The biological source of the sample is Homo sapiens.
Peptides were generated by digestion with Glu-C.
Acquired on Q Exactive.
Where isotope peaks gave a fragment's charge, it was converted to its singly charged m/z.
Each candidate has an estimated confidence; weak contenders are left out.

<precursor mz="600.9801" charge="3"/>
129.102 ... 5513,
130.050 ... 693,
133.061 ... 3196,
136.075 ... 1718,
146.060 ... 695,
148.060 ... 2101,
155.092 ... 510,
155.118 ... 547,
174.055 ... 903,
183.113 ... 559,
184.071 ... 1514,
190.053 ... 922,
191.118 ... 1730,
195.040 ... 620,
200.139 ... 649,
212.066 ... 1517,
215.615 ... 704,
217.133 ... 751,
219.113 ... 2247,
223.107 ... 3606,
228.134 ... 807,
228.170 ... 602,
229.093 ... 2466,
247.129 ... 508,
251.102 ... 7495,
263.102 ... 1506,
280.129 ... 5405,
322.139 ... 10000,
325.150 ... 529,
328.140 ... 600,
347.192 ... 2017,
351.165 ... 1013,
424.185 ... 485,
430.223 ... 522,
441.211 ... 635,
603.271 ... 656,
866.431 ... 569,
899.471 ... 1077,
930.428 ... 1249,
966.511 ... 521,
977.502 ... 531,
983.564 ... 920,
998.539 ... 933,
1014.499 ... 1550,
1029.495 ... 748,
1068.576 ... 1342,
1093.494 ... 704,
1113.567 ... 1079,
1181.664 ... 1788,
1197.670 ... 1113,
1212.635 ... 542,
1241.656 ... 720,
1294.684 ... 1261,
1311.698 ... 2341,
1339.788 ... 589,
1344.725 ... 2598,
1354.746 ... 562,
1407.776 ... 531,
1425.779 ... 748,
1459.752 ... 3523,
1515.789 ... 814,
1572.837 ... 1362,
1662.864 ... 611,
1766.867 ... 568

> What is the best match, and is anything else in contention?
{"NNLDYIIRSHEVKAE": "almost certain"}

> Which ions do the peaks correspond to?
130.05 -> y1-H2O, 136.08 -> Y immonium, 148.06 -> y1, 212.07 -> b2-NH3, 229.09 -> b2, 325.15 -> b3-NH3, 347.19 -> y3, 1068.58 -> y9, 1181.66 -> y10, 1344.73 -> y11, 1459.75 -> y12, 1572.84 -> y13